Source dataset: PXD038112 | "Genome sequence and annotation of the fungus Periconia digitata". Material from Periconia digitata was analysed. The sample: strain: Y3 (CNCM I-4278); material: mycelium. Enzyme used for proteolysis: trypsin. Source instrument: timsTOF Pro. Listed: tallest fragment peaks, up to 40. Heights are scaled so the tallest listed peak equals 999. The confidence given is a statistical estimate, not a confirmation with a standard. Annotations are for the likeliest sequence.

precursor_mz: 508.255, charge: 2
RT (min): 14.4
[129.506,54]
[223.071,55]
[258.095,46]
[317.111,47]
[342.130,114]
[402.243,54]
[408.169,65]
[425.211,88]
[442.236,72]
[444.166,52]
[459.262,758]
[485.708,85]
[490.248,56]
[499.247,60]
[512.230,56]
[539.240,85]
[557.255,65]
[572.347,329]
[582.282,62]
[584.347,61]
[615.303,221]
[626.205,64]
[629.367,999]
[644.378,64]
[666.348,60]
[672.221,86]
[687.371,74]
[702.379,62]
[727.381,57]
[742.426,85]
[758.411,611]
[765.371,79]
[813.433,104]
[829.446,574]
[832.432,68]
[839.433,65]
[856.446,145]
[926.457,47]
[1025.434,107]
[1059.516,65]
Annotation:
402.24	y4
459.26	y5 +G
572.35	y6 +L
629.37	y7 +G
758.41	y8 +E
829.45	y9 +A
444.17	b5
557.26	b6 +L
442.24	y5-NH3
539.24	b6-H2O
499.25	parent-H2O++
Interpretation: GEAEGLGGGLR, probability 99%
Explained intensity: 62%
Cleavages seen: 6 of 10
Taxon: Periconia digitata
Order taken from the database: G1-E2, G8-R11